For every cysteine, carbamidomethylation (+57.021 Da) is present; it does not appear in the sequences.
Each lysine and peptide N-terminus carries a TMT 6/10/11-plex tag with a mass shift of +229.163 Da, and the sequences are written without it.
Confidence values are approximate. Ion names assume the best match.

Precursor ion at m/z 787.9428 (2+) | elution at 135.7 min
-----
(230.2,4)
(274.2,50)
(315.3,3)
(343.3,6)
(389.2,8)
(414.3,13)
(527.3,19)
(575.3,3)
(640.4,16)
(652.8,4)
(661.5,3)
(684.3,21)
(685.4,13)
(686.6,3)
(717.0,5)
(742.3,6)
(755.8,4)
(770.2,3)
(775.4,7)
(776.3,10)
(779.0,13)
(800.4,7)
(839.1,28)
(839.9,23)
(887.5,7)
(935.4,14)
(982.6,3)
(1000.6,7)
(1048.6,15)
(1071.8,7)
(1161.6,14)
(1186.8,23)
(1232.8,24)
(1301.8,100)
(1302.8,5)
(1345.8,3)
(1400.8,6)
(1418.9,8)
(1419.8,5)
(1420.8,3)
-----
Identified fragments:
- 274.2: y2
- 389.2: y3
- 575.3: y5
- 775.4: y7
- 935.4: y8
- 1048.6: y9
- 1161.6: y10
- 1232.8: y11
- 343.3: b1
- 414.3: b2
- 527.3: b3
- 640.4: b4
- 800.4: b5
- 887.5: b6
- 1000.6: b7
- 1071.8: b8
- 1186.8: b9
- 1301.8: b10
- 1400.8: b11
- 982.6: b7-H2O
- 315.3: a1
- 779.0: p-H2O²⁺
- 1302.8: b10+i
What it could be:
1) LALICSLADDVR, very strong, 99%
PTMs: only the fixed ones
Calculated mass: 1573.8701 Da
Error: +0.6 ppm
Intensity explained: 72%
Backbone bonds with an ion: 11 of 11
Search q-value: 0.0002
Taxon: Paratrimastix pyriformis
Order not fixed by the main ion series: none

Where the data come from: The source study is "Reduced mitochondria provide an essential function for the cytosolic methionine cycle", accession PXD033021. Source organism: Paratrimastix pyriformis. Recorded for this sample: material: cells; tmt channels: differential centrifugation subcellular fractions (LOPIT). Digestion enzyme: trypsin. Instrument = Orbitrap Fusion; fragmentation = CID. Fragment masses are of low resolution, good to about 0.5 m/z.